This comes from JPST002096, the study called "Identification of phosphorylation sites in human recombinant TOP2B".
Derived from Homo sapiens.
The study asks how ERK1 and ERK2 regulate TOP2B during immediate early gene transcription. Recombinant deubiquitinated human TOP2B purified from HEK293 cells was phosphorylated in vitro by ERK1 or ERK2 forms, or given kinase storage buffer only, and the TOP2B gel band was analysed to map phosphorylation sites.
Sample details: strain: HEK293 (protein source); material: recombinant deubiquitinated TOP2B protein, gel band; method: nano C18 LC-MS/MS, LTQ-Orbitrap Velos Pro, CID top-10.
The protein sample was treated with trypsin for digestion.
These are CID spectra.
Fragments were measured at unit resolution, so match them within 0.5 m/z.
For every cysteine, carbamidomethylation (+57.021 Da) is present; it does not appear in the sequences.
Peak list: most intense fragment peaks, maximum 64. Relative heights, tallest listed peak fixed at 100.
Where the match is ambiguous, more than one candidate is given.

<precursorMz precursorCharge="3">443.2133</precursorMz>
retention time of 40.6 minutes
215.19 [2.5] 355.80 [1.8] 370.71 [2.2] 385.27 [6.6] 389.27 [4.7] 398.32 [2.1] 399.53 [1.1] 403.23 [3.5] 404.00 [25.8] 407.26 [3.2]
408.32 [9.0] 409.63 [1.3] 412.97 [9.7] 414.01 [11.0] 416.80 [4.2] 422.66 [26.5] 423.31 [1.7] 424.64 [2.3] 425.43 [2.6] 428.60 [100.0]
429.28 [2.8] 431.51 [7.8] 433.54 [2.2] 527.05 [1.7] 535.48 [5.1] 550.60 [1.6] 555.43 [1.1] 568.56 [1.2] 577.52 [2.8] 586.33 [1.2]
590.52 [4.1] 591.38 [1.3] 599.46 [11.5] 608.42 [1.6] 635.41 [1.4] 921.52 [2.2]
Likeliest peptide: LDKDIVALMTR and an iron(III) ion in place of three protons (+52.911 Da), position not fixed by the fragments, 0.40
What each peak is:
389.27,y3-H2O
407.26,y3
577.52,b10 2+
921.52,b8